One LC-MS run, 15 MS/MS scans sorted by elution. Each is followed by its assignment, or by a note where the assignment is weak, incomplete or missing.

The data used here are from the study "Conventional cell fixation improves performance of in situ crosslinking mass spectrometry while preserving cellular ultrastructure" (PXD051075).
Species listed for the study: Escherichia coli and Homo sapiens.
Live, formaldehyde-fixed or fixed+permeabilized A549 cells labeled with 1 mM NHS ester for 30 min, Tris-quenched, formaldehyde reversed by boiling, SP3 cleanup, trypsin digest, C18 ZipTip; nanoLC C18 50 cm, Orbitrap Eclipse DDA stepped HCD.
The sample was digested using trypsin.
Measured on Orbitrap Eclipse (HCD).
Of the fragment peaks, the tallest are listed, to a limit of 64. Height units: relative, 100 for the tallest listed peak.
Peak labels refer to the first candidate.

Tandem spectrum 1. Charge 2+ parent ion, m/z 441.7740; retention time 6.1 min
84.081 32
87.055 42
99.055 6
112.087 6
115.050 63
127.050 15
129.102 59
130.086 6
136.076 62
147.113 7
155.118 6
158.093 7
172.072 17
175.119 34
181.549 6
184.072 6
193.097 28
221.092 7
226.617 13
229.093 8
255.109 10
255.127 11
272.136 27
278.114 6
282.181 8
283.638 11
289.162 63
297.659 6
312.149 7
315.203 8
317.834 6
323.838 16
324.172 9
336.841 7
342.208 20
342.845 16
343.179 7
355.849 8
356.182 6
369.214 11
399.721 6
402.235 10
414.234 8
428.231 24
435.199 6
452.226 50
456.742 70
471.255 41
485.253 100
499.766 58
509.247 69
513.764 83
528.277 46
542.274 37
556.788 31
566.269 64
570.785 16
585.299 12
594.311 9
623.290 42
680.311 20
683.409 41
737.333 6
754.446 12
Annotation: y(1) 147.11, y(3) 315.20, y(4) 402.24, y(6) 683.41, y(6)^2+ 342.21, y(7) 754.45, y(1)-H2O 129.10, y(1)-NH3 130.09, y(7)-NH3^2+ 369.21, Imm-K-NH3 84.08
Top candidate: KAPK(+56.03)SPAK (40%)

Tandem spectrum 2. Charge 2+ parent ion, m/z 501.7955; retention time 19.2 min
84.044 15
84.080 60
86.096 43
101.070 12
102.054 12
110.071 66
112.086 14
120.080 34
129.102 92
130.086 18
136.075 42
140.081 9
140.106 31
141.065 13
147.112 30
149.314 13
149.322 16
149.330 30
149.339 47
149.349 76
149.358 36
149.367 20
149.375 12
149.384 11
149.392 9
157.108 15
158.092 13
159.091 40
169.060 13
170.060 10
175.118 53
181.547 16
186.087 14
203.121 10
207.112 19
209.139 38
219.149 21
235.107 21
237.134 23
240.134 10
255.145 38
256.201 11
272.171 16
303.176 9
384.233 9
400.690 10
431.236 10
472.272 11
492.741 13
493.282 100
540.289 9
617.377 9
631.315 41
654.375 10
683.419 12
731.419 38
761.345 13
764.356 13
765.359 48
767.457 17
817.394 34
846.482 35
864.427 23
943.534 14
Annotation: y(1) 175.12, y(2) 272.17, y(5) 683.42, y(6) 846.48, b(4) 617.38, b(5) 731.42, y(1)-H2O 157.11, y(1)-NH3 158.09, y(2)-NH3 255.15, parent-NH3^2+ 493.28, Imm-L/I 86.10, Imm-R-NH3 112.09, Imm-Y 136.08
Top candidate: RYIK(+56.03)NPR (90%)
Precursor error: -0.6 ppm
Share of listed intensity explained: 26%
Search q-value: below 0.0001
Protein: T-complex protein 1 subunit gamma (CCT3, P49368)

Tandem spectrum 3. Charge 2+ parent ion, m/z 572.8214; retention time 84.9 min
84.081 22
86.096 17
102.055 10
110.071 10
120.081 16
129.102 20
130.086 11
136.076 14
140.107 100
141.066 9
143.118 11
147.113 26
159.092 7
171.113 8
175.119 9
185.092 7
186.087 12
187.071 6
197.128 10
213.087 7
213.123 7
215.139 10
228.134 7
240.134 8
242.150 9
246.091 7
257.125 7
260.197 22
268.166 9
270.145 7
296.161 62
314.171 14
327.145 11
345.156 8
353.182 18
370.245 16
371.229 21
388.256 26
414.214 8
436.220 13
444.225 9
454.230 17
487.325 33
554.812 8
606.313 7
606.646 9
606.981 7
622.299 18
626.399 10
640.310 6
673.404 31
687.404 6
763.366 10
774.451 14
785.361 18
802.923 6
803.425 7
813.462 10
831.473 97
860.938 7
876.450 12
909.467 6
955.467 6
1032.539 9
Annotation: y(1) 147.11, y(2) 260.20, y(3) 388.26, y(4) 487.33, y(5) 673.40, y(6) 774.45, y(7) 831.47, b(2) 314.17, y(1)-H2O 129.10, y(1)-NH3 130.09, y(3)-H2O 370.25, y(3)-NH3 371.23, y(7)-H2O 813.46, b(2)-H2O 296.16, b(3)-H2O 353.18, b(4)-H2O 454.23, b(5)-H2O 640.31, a(1) 102.06, int(VQ) 228.13, int(K(+56.03)G) 242.15, int(GTW-H2O) 327.15, int(GTW) 345.16, int(WVQ) 414.21, int(GTWV) 444.23, Imm-K-NH3 84.08, Imm-L/I 86.10, Imm-W 159.09
Top candidate: EK(+56.03)GTWVQLK (90%)
Precursor error: -0.5 ppm
Share of listed intensity explained: 56%
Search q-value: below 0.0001
Protein: Large ribosomal subunit protein eL21 (RPL21, P46778)

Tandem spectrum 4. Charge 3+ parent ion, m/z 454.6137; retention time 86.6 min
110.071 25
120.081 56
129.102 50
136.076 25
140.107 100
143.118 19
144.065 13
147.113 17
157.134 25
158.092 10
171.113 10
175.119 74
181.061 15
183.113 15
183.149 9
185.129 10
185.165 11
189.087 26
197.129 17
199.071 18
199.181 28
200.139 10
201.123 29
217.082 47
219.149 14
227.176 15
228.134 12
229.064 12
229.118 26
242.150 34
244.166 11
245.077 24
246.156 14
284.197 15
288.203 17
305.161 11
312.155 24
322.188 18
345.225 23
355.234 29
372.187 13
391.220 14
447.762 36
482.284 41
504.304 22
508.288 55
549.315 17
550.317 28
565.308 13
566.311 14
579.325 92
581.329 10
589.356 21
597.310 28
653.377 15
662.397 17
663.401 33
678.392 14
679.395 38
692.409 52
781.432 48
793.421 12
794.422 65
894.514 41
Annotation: y(1) 175.12, y(2) 288.20, y(3) 345.23, y(4) 482.28, y(5) 597.31, y(6) 781.43, y(6)^2+ 391.22, y(7) 894.51, y(7)^2+ 447.76, y(8)^2+ 504.30, y(10)^2+ 589.36, b(2) 242.15, b(3) 355.23, y(1)-NH3 158.09, a(1) 157.13, int(GLI) 284.20, Imm-H 110.07
Top candidate: K(+56.03)GLILK(+56.03)DHGIR (70%) or (+56.03)-KGLILK(+56.03)DHGIR (15%)
The peaks do not settle the modification site.
Protein: Plectin (PLEC, Q15149)

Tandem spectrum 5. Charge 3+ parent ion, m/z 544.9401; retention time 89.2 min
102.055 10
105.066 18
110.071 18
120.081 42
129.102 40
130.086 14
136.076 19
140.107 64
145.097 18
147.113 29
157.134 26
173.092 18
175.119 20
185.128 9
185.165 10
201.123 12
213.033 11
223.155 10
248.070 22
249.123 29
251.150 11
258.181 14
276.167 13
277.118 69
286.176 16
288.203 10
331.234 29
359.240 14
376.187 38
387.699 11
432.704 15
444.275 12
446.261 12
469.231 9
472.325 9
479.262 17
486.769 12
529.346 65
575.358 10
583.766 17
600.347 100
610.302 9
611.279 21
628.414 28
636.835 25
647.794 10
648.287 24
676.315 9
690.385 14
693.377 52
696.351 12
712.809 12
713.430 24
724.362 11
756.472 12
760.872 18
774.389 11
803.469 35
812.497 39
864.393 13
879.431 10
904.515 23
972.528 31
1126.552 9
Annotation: y(1) 147.11, y(4) 446.26, y(6) 676.32, y(11)^2+ 636.84, y(12)^2+ 693.38, b(2) 248.07, y(1)-H2O 129.10, y(1)-NH3 130.09, b(6)-NH3 696.35, Imm-E 102.06
Top candidate: SC(+57.02)LVRPLMN(+0.98)DEGLK (75%)

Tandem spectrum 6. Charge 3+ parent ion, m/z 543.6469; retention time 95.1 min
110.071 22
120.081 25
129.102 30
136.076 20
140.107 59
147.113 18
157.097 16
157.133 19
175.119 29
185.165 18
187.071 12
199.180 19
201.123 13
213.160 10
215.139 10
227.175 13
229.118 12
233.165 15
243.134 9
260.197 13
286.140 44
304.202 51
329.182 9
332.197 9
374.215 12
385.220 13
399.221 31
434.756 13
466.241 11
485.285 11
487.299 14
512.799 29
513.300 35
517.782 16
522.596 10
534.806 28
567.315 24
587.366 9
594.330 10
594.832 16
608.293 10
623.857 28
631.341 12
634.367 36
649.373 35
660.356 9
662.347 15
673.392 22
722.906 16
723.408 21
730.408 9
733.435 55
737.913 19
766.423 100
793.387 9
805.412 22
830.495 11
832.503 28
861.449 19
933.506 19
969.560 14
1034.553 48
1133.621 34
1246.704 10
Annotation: y(1) 175.12, y(3) 374.22, y(4) 487.30, y(5) 634.37, y(6) 733.44, y(7) 832.50, y(8) 969.56, y(8)^2+ 485.29, y(11)^2+ 649.37, y(12)^2+ 722.91, b(2) 332.20, b(6)^2+ 399.22, a(1) 157.13, a(2) 304.20, int(SGK(+56.03)) 329.18, int(SGK(+56.03)H) 466.24, Imm-H 110.07, Imm-F 120.08, y(12)^2+ isotope 723.41
Top candidate: K(+56.03)FSGK(+56.03)HVVFIAQR (85%)
Precursor error: -0.6 ppm
Share of listed intensity explained: 32%
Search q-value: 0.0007
Protein: Small ribosomal subunit protein eS7 (RPS7, P62081)

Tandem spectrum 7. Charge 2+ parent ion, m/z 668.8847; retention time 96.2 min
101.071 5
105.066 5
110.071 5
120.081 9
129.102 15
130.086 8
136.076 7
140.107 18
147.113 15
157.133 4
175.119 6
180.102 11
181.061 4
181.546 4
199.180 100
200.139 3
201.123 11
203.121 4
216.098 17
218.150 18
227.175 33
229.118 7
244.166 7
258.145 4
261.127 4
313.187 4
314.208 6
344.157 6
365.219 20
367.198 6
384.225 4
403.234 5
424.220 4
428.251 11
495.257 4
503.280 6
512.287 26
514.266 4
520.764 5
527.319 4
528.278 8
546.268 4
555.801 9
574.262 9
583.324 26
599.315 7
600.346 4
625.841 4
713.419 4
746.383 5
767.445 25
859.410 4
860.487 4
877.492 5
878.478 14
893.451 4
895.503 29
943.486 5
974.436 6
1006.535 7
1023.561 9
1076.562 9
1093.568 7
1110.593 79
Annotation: y(1) 147.11, y(2) 218.15, y(3) 365.22, y(4) 512.29, y(5) 583.32, y(6) 767.45, y(6)^2+ 384.23, y(7) 895.50, y(8) 1023.56, y(9) 1110.59, y(9)^2+ 555.80, b(2) 227.18, b(3) 314.21, y(1)-H2O 129.10, y(1)-NH3 130.09, y(2)-H2O 200.14, y(2)-NH3 201.12, y(4)-NH3 495.26, y(7)-NH3 878.48, y(8)-NH3 1006.54, y(9)-NH3 1093.57, a(2) 199.18, int(SQ) 216.10, int(QK(+56.03)) 313.19, int(SQQ) 344.16, int(K(+56.03)AF) 403.23, int(SQQK(+56.03)) 528.28, Imm-Q 101.07, Imm-F 120.08
Top candidate: LISQQK(+56.03)AFFAK (90%)
Precursor error: -0.2 ppm
Share of listed intensity explained: 72%
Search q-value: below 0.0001
Protein: T-complex protein 1 subunit eta (CCT7, Q99832)

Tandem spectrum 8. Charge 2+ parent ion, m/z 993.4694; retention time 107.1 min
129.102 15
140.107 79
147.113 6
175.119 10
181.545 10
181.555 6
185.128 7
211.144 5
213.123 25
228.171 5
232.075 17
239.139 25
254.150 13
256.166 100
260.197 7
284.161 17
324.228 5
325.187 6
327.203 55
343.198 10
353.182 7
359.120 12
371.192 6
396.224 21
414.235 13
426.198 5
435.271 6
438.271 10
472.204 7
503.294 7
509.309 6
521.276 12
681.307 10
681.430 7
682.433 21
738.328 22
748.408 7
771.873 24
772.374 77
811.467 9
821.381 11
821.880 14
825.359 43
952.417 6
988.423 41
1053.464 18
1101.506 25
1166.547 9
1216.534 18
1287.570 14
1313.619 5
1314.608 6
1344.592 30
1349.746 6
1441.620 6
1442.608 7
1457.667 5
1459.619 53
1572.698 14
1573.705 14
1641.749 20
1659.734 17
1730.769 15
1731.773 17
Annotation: y(1) 147.11, y(2) 260.20, y(4) 521.28, y(5) 681.31, y(6) 738.33, y(7) 825.36, y(8) 988.42, y(9) 1101.51, y(10) 1216.53, y(11) 1287.57, y(12) 1344.59, y(13) 1459.62, y(14) 1572.70, y(15) 1659.73, y(16) 1730.77, b(2) 256.17, b(3) 327.20, b(4) 414.24, y(1)-H2O 129.10, y(13)-H2O 1441.62, b(2)-NH3 239.14, b(4)-H2O 396.22, b(5)-H2O 509.31, a(2) 228.17, int(K(+56.03)AS-H2O) 325.19, int(K(+56.03)AS) 343.20, int(N(+0.98)GAD) 359.12, y(14) isotope 1573.71, y(16) isotope 1731.77
Top candidate: AK(+56.03)ASLN(+0.98)GADIYSGC(+57.02)C(+57.02)TLK (90%)
Precursor error: +0.4 ppm
Share of listed intensity explained: 56%
Protein: Heterogeneous nuclear ribonucleoprotein L (HNRNPL, P14866)

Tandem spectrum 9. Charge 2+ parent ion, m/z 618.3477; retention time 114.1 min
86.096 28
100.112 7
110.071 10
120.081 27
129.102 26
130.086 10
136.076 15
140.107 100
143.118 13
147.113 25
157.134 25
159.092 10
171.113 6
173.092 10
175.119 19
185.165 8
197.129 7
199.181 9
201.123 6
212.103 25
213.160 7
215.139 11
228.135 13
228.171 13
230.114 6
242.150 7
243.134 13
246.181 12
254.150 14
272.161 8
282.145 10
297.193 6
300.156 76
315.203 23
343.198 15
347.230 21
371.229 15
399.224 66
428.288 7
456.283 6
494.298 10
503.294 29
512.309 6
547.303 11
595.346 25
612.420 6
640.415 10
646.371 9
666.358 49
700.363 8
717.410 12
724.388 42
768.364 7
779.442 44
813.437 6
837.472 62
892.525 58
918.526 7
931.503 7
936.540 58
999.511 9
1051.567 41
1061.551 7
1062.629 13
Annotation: y(1) 147.11, y(2) 246.18, y(3) 347.23, y(4) 494.30, y(5) 595.35, y(6) 724.39, y(7) 837.47, y(8) 936.54, y(9) 1051.57, b(2) 300.16, b(3) 399.22, b(4) 512.31, y(1)-H2O 129.10, y(1)-NH3 130.09, y(2)-H2O 228.17, y(8)-H2O 918.53, b(2)-H2O 282.15, a(1) 157.13, a(2) 272.16, a(3) 371.23, int(VL-CO) 185.17, int(TV) 201.12, int(VL) 213.16, int(LE-CO) 215.14, int(LE) 243.13, Imm-L/I 86.10, Imm-F 120.08
Top candidate: K(+56.03)DVLETFTVK (85%)
Precursor error: -0.0 ppm
Share of listed intensity explained: 52%
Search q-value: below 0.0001
Protein: CD9 antigen (CD9, P21926)

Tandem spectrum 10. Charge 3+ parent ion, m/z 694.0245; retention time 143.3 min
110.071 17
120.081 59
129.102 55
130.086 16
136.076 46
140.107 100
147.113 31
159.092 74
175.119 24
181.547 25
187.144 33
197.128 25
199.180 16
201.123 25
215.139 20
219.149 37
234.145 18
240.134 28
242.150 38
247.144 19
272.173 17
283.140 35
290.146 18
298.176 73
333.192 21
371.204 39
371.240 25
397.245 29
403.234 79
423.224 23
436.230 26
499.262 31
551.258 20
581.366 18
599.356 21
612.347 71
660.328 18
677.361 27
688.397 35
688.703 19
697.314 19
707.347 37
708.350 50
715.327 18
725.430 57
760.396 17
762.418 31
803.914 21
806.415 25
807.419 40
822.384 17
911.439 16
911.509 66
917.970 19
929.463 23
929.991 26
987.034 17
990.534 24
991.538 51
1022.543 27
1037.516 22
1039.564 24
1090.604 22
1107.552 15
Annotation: y(1) 147.11, y(2) 333.19, y(6) 822.38, b(3) 403.23, b(5) 599.36, b(6) 762.42, y(1)-H2O 129.10, y(1)-NH3 130.09, Imm-F 120.08, Imm-Y 136.08, Imm-W 159.09
Top candidate: FAK(+56.03)PVYPGQTLQTEMWK (40%)

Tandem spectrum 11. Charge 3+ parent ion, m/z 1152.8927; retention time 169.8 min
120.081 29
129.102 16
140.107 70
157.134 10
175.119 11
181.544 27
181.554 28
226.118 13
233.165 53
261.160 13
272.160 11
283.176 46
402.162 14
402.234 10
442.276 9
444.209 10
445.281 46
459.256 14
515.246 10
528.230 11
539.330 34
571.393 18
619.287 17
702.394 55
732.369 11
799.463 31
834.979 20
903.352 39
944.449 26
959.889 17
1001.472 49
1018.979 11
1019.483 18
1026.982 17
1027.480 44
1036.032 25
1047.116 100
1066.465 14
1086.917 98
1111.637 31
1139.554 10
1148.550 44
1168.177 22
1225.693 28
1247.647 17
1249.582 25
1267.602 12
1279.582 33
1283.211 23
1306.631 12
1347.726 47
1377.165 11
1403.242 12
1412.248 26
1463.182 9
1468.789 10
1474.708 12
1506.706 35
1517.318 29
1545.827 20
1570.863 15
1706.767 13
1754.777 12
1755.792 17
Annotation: y(1) 175.12, y(4) 442.28, y(5) 539.33, y(6) 702.39, y(11) 1267.60, y(15) 1754.78, y(18)^2+ 1018.98, b(2) 261.16, b(3) 445.28, y(11)-H2O 1249.58, a(2) 233.17, Imm-F 120.08, y(18)^2+ isotope 1019.48, y(15) isotope 1755.79
Top candidate: FLK(+56.03)SGDAAIVDM(+15.99)VPGKPMC(+57.02)VESFSDYPPLGR selected as M+1 (30%) or FLK(+56.03)SGDAAIVDMVPGKPM(+15.99)C(+57.02)VESFSDYPPLGR selected as M+1 (10%)
The peaks do not settle the modification site.

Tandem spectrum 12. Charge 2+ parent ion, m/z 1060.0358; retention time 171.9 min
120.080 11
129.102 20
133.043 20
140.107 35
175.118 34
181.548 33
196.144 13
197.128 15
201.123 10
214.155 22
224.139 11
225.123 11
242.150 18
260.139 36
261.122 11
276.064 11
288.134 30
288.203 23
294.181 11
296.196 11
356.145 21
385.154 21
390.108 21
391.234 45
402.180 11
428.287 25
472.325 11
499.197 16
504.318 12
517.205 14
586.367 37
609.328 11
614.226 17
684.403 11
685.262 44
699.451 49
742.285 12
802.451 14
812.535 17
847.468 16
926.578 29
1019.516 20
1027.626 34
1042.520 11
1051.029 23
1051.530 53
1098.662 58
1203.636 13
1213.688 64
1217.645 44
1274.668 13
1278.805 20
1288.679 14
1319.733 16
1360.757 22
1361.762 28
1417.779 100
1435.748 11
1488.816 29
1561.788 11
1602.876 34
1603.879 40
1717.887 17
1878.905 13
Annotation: y(1) 175.12, y(2) 288.20, y(3) 472.33, y(4) 586.37, y(5) 699.45, y(6) 812.54, y(7) 926.58, y(8) 1027.63, y(9) 1098.66, y(10) 1213.69, y(11) 1360.76, y(12) 1417.78, y(13) 1488.82, y(15) 1717.89, b(2) 242.15, b(3) 402.18, b(4) 517.21, b(2)-H2O 224.14, b(2)-NH3 225.12, b(3)-NH3 385.15, b(4)-H2O 499.20, b(5)-NH3 614.23, b(6)-NH3 685.26, b(7)-NH3 742.29, a(2) 214.16, parent-H2O^2+ 1051.03, int(C(+57.02)D) 276.06, int(C(+57.02)DN) 390.11, Imm-F 120.08, Imm-C(cam) 133.04, parent-H2O^2+ isotope 1051.53, y(11) isotope 1361.76
Top candidate: QLC(+57.02)DNAGFDATNILNK(+56.03)LR (90%)
Precursor error: +2.0 ppm
Share of listed intensity explained: 58%
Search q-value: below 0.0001
Protein: T-complex protein 1 subunit eta (CCT7, Q99832)

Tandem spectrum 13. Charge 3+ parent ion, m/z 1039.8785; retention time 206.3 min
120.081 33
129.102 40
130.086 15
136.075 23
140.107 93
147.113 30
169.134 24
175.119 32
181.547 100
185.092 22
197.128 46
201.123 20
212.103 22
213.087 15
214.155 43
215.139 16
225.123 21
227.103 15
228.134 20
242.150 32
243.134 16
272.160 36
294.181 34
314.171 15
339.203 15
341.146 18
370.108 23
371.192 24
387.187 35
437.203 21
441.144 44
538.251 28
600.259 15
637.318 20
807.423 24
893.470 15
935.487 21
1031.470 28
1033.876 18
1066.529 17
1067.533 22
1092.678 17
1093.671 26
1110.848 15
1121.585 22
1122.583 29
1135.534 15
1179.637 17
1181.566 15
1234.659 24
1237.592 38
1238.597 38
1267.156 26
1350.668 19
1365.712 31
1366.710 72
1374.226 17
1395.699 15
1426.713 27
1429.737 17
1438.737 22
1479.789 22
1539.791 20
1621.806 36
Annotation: y(1) 147.11, y(2) 294.18, y(4) 538.25, y(5) 637.32, y(7) 807.42, y(8) 935.49, y(9) 1066.53, y(11) 1237.59, y(12) 1350.67, b(2) 242.15, b(3) 371.19, y(1)-H2O 129.10, y(1)-NH3 130.09, y(25)-NH3^2+ 1429.74, b(2)-NH3 225.12, b(10)-NH3 1179.64, a(2) 214.16, parent-NH3^3+ 1033.88, int(TLG) 272.16, int(LEA) 314.17, Imm-F 120.08, y(9) isotope 1067.53, y(11) isotope 1238.60
Top candidate: QLETLGQEK(+56.03)LKLEAELGNMQGLVEDFK selected as M+1 (25%) or QLETLGQEKLK(+56.03)LEAELGNMQGLVEDFK selected as M+1 (10%)
The peaks do not settle the modification site.

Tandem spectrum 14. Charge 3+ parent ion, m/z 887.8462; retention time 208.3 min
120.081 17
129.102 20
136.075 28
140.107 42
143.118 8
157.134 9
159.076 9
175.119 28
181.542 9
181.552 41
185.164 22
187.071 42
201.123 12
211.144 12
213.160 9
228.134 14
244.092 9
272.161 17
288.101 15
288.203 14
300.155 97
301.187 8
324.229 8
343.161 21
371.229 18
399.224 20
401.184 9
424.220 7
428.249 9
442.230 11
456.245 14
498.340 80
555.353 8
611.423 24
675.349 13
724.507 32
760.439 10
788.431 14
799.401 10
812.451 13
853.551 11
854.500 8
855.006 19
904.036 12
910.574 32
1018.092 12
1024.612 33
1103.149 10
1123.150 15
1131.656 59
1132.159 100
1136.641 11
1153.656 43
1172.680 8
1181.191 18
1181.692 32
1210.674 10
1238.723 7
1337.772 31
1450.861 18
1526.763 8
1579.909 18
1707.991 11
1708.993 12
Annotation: y(1) 175.12, y(2) 288.20, y(4) 498.34, y(5) 611.42, y(6) 724.51, y(7) 853.55, y(8) 910.57, y(9) 1024.61, y(10) 1153.66, y(11) 1337.77, y(12) 1450.86, y(13) 1579.91, y(14) 1707.99, y(14)^2+ 854.50, y(15)^2+ 904.04, y(17)^2+ 1018.09, y(19)^2+ 1103.15, y(20)^2+ 1131.66, y(21)^2+ 1181.19, b(2) 187.07, b(3) 300.16, b(4) 399.22, b(5) 456.25, b(12) 1210.67, y(20)-NH3^2+ 1123.15, y(21)-NH3^2+ 1172.68, a(2) 159.08, a(3) 272.16, a(4) 371.23, a(5) 428.25, int(LV-CO) 185.16, int(LP) 211.14, int(LV) 213.16, int(GGL) 228.13, int(EN) 244.09, int(LLP) 324.23, int(GGLD) 343.16, int(KELK(+56.03)) 555.35, y(14)^2+ isotope 855.01, y(20)^2+ isotope 1132.16, y(21)^2+ isotope 1181.69, y(14) isotope 1708.99
Top candidate: GELVGGLDIVKELK(+56.03)ENGELLPILR selected as M+1 (90%)
Share of listed intensity explained: 76%
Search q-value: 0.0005
Protein: Glutaredoxin-3 (GLRX3, O76003)

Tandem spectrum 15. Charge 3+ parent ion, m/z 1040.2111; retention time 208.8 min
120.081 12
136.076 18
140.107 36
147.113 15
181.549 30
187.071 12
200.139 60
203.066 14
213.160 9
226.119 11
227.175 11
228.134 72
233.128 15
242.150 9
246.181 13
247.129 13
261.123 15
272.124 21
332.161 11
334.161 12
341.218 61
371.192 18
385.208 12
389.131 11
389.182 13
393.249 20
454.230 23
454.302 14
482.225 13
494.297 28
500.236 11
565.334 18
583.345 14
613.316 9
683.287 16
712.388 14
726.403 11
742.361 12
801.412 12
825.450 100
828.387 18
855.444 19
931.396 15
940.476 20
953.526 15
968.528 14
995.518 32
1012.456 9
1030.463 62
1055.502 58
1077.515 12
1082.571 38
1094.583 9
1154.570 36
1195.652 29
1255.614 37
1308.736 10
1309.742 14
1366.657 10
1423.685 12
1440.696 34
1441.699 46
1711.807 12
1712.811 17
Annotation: y(1) 147.11, y(2) 246.18, y(3) 393.25, y(4) 494.30, y(5) 565.33, y(7) 825.45, y(8) 940.48, y(9) 1055.50, y(10) 1154.57, y(11) 1255.61, y(13) 1440.70, y(16) 1711.81, b(2) 228.13, b(3) 341.22, b(4) 454.30, b(5) 583.35, b(6) 712.39, b(8) 953.53, b(9) 1082.57, b(10) 1195.65, b(11) 1308.74, y(12)-NH3 1366.66, y(13)-NH3 1423.69, a(2) 200.14, int(EG) 187.07, int(LV) 213.16, int(II) 227.18, int(PY-CO) 233.13, int(GK(+56.03)) 242.15, int(PY) 261.12, int(VGD) 272.12, int(PYA) 332.16, int(EGK(+56.03)) 371.19, int(LVGD) 385.21, int(EEGK(+56.03)) 500.24, Imm-F 120.08, Imm-Y 136.08, b(11) isotope 1309.74, y(13) isotope 1441.70, y(16) isotope 1712.81
Top candidate: NIILEEGK(+56.03)EILVGDVGQTVDDPYATFVK (90%)
Precursor error: -0.2 ppm
Share of listed intensity explained: 70%
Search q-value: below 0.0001
Protein: Cofilin-1 (CFL1, P23528)